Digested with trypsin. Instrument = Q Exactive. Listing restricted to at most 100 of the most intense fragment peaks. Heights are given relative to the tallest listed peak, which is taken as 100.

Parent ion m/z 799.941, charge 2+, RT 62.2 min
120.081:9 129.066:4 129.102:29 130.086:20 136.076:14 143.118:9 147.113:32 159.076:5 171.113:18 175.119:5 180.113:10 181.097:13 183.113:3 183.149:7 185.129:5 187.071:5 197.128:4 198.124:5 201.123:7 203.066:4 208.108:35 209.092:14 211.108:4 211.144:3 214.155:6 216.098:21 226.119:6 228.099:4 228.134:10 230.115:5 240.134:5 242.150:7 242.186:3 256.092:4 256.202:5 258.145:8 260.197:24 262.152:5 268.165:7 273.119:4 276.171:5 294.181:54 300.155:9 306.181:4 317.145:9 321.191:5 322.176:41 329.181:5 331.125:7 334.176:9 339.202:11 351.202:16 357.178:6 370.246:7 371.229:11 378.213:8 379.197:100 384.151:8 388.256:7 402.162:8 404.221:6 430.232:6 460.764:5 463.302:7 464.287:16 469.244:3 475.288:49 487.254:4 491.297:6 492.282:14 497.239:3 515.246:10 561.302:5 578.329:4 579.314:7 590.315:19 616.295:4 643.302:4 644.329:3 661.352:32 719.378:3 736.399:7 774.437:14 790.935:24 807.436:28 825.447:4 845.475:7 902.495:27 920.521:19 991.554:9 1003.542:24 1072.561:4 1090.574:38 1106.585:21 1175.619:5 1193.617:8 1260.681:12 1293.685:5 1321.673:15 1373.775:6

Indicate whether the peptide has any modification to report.
The answer is no.

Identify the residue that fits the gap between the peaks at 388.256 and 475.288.
The gap comes to 87.032. The residue that fits is serine (S), residue mass 87.032.

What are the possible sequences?
QPLGLSTGAIADSQIK, probability 99%

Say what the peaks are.
m/z 129.07: int. GA
m/z 129.10: y1-H2O
m/z 130.09: y1-NH3
m/z 143.12: int. LG-CO
m/z 147.11: y1
m/z 159.08: int. TG
m/z 171.11: int. LG
m/z 183.11: int. LS-H2O
m/z 183.15: int. PL-CO
m/z 185.13: int. AI
m/z 187.07: int. AD
m/z 198.12: a2
m/z 201.12: int. LS
m/z 203.07: int. DS
m/z 208.11: b2-H2O
m/z 209.09: b2-NH3
m/z 211.14: int. PL
m/z 214.16: int. QI-CO
m/z 216.10: int. SQ
m/z 226.12: b2
m/z 230.12: int. TGA
m/z 240.13: int. GLS-H2O
m/z 242.15: int. QI
m/z 242.19: y2-H2O
m/z 258.15: int. GLS
m/z 260.20: y2
m/z 268.17: int. PLG
m/z 300.16: int. IAD
m/z 317.15: int. STGA
m/z 321.19: b3-H2O
m/z 322.18: b3-NH3
m/z 329.18: int. SQI
m/z 331.13: int. DSQ
m/z 339.20: b3
m/z 370.25: y3-H2O
m/z 371.23: y3-NH3
m/z 378.21: b4-H2O
m/z 379.20: b4-NH3
m/z 388.26: y3
m/z 402.16: int. ADSQ
m/z 475.29: y4
m/z 491.30: b5-H2O
m/z 492.28: b5-NH3
m/z 578.33: b6-H2O
m/z 579.31: b6-NH3
m/z 590.32: y5
m/z 644.33: y6-NH3
m/z 661.35: y6
m/z 736.40: b8-H2O
m/z 774.44: y7
m/z 790.94: precursor-H2O 2+
m/z 807.44: b9-H2O
m/z 825.45: b9
m/z 845.48: y8
m/z 902.50: y9
m/z 920.52: b10-H2O
m/z 991.55: b11-H2O
m/z 1003.54: y10
m/z 1072.56: y11-H2O
m/z 1090.57: y11
m/z 1106.59: b12-H2O
m/z 1193.62: b13-H2O
m/z 1260.68: y13
m/z 1321.67: b14-H2O
m/z 1373.78: y14